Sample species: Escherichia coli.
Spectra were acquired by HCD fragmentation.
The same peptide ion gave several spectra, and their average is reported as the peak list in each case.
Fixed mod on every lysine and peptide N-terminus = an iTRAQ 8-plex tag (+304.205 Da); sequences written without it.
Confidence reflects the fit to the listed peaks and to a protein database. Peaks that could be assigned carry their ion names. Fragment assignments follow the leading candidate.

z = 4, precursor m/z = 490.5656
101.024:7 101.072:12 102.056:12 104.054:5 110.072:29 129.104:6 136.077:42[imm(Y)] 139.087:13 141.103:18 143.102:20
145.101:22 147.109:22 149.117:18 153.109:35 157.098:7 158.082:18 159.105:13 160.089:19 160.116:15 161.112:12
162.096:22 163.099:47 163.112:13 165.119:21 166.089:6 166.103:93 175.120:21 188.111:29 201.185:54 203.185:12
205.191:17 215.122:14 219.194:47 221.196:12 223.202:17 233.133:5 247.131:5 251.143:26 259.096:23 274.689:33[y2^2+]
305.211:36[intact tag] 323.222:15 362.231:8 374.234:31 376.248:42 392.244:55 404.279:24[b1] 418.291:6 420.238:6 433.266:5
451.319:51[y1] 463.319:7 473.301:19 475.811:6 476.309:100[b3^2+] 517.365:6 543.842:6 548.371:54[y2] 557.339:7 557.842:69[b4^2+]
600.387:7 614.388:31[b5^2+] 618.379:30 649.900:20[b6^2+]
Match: VKDYIAIPK - 0.99
Modified residues: only the fixed ones | Chemical formula: C71[13C]21H155N20[15N]3O22 | Share of listed intensity explained: 31% | Backbone bonds with an ion: 7 of 8 | Species: Escherichia coli | Residues the ladder does not order: K2-D3